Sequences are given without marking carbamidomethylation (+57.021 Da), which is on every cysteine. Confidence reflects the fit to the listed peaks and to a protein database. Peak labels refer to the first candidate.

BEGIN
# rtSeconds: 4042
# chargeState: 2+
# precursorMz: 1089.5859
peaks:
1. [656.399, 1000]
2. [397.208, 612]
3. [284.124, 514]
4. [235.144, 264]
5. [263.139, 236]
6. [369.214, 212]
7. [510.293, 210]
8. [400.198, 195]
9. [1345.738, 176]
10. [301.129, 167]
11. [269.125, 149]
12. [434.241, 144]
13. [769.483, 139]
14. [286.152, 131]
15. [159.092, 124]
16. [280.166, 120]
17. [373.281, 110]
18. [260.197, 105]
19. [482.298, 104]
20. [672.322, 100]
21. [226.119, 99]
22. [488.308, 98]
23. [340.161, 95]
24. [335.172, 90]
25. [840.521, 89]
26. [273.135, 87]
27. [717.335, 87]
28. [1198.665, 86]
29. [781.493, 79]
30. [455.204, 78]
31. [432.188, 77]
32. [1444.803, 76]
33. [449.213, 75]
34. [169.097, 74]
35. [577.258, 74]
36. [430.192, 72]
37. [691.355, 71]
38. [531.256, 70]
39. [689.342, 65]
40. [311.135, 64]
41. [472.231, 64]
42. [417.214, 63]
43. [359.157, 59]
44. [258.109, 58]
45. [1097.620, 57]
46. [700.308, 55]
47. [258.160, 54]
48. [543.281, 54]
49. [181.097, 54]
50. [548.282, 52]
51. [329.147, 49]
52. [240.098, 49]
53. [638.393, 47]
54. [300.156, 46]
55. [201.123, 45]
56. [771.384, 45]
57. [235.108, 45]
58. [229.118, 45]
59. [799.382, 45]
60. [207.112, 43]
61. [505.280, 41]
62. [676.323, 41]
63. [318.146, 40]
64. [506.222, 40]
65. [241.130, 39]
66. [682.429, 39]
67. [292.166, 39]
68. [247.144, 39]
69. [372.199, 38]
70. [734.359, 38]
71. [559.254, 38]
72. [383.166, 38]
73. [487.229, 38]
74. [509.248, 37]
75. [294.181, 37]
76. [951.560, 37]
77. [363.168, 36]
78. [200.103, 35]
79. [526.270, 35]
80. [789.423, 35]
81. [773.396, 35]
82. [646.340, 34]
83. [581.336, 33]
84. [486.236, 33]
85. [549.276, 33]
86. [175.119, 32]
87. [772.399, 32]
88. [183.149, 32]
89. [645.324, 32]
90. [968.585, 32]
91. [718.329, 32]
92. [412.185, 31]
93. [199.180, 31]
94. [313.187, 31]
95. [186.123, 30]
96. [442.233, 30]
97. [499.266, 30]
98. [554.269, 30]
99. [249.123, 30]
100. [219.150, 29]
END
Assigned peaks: 159.09 [imm W], 235.14 [a2], 260.20 [y2], 263.14 [b2], 284.12 [int(PAD)], 300.16 [int(ADL)], 311.14 [int(EQA-H2O)], 313.19 [int(QAL)], 329.15 [int(EQA)], 359.16 [int(TEQ)], 373.28 [y3], 397.21 [int(LPAD)], 400.20 [int(NWV)], 417.21 [b3-NH3], 430.19 [int(TEQA)], 434.24 [b3], 442.23 [int(EQAL)], 449.21 [int(YK[+43.0058]N)], 472.23 [int(K[+43.0058]NW)], 488.31 [y4], 506.22 [int(FTEQ)], 510.29 [int(PADLI)], 531.26 [b4-NH3], 548.28 [b4], 638.39 [y6-H2O], 656.40 [y6], 717.34 [b5-NH3], 734.36 [b5], 769.48 [y7], 840.52 [y8], 951.56 [y9-NH3], 968.59 [y9], 1097.62 [y10], 1198.67 [y11], 1345.74 [y12], 1444.80 [y13]
Candidates:
1. VYK[+43.0058]NWVFTEQALPADLIK | 90%
Formula: C103H156N24O28
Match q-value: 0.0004
Stretches of unproven order: V1-Y2, P13-A14, I17-K18

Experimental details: The sample was digested using trypsin. Spectra were acquired by HCD fragmentation.